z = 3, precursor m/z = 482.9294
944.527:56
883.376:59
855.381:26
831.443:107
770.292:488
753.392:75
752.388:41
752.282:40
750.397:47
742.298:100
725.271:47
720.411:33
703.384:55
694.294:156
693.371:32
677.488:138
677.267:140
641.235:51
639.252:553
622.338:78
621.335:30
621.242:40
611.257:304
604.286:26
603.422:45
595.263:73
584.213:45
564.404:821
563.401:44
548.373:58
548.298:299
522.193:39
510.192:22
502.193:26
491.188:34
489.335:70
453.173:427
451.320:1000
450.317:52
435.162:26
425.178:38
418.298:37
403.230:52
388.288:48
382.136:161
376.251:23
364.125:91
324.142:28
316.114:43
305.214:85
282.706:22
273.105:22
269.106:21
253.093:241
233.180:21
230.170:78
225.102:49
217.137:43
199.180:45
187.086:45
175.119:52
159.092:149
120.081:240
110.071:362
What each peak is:
- immonium H, 110.071
- immonium W, 159.092
- b2, 253.093
- y2++, 282.706
- tag ion, 305.214
- int DEA, 316.114
- b3-H2O, 364.125
- b3, 382.136
- a4, 425.178
- b4-H2O, 435.162
- y1, 451.320
- b4, 453.173
- int DEAW, 502.193
- y2, 564.404
- a5, 611.257
- b5-H2O, 621.242
- b5, 639.252
- y3, 677.488
- a6, 742.298
- b6-H2O, 752.282
- b6, 770.292
- a7, 855.381
- b7, 883.376
Possible identities:
- HDEAWMILK(+304.21) [firm]
Modifications: a TMTpro tag on K9
Precursor error: +0.1 ppm
Bond coverage: 7 of 8
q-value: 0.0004
Measured neutral mass: 1445.766 Da

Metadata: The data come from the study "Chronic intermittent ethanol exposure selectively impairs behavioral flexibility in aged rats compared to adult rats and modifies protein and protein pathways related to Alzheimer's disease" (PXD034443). The origin of the sample is Rattus norvegicus. Conditions of this sample: material: hippocampus; time: young adult (8 weeks old at start); tmt mix: ethanol gavage and water gavage rats; fraction: 22. The digest was prepared with trypsin. The instrument in this experiment was Q Exactive HF.